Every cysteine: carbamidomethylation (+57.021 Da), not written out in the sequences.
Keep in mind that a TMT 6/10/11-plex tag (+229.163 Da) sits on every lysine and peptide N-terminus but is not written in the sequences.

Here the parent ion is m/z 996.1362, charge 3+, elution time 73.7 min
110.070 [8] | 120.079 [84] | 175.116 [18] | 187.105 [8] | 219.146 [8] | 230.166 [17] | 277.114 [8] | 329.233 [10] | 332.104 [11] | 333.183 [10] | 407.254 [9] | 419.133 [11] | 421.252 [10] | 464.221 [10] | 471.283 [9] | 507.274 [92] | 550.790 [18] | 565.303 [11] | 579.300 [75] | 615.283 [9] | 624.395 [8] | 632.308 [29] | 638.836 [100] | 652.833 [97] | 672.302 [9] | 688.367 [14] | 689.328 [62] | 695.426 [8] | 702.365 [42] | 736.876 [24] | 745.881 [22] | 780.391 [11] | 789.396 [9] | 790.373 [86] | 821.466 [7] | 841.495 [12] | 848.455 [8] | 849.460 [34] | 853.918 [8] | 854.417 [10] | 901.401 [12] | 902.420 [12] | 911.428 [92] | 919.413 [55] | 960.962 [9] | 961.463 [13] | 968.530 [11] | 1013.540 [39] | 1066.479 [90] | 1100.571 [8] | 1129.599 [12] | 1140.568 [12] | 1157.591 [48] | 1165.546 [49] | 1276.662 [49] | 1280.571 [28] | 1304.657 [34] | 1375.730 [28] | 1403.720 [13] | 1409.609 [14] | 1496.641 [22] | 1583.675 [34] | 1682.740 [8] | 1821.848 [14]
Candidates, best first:
  VRVGAEGDSGFVSSEDVFETGPAMASR (confident, 99%)
Molecular formula: C124[13C]4H201N34[15N]O45S
Calculated monoisotopic mass: 2985.4341 Da
Precursor mass error: -15.8 ppm
Intensity explained: 87%
Backbone bonds with an ion: 19 of 26
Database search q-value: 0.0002
Protein match: Neuronal cell adhesion molecule (Nrcam, Q810U4)
Taxon: Mus musculus
Precursor neutral mass: 2985.387 Da
Residues the ladder does not order: R2-E6, G7-D8, P22-A23, A25-S26
Fragment ions: 175.12 -> y1 +R | 333.18 -> y3 +AS | 464.22 -> y4 +M | 632.31 -> y6 +PA | 689.33 -> y7 +G | 790.37 -> y8 +T | 919.41 -> y9 +E | 1066.48 -> y10 +F | 1165.55 -> y11 +V | 1280.57 -> y12 +D | 1409.61 -> y13 +E | 1496.64 -> y14 +S | 1583.68 -> y15 +S | 1682.74 -> y16 +V | 329.23 -> b1 +V | 841.50 -> b6 | 421.25 -> b6++ | 1013.54 -> b8 +GD | 507.27 -> b8++ | 1100.57 -> b9 +S | 550.79 -> b9++ | 1157.59 -> b10 +G | 579.30 -> b10++ | 1304.66 -> b11 +F | 652.83 -> b11++ | 1403.72 -> b12 +V | 702.37 -> b12++ | 745.88 -> b13++ +S | 789.40 -> b14++ +S | 853.92 -> b15++ +E | 1821.85 -> b16 +D | 911.43 -> b16++ | 960.96 -> b17++ +V | 615.28 -> y6-NH3 | 672.30 -> y7-NH3 | 901.40 -> y9-H2O | 624.40 -> b4-NH3 | 695.43 -> b5-NH3 | 1140.57 -> b10-NH3 | 736.88 -> b13-H2O++ | 780.39 -> b14-H2O++ | 902.42 -> b16-H2O++ | 1129.60 -> a10 | 1276.66 -> a11 | 1375.73 -> a12 | 187.11 -> internal-VS | 277.11 -> internal-FE | 332.10 -> internal-SED | 419.13 -> internal-SSED | 120.08 -> imm(F) | 230.17 -> cleaved tag | 854.42 -> b15++ 13C | 961.46 -> b17++ 13C

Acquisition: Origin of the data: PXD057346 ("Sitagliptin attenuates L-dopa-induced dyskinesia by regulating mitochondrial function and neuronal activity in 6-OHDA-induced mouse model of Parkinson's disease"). This one is from Mus musculus. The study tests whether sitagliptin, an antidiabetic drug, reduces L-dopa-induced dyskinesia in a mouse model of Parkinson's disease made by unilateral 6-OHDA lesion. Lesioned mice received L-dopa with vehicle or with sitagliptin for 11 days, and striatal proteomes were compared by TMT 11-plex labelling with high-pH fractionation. The sample: run type: fraction series; material: striatum; mixed conditions: vehicle + L-dopa and sitagliptin + L-dopa; fraction: fraction 11. Digest: trypsin. The instrument was Orbitrap Exploris 240, and the fragmentation method was HCD.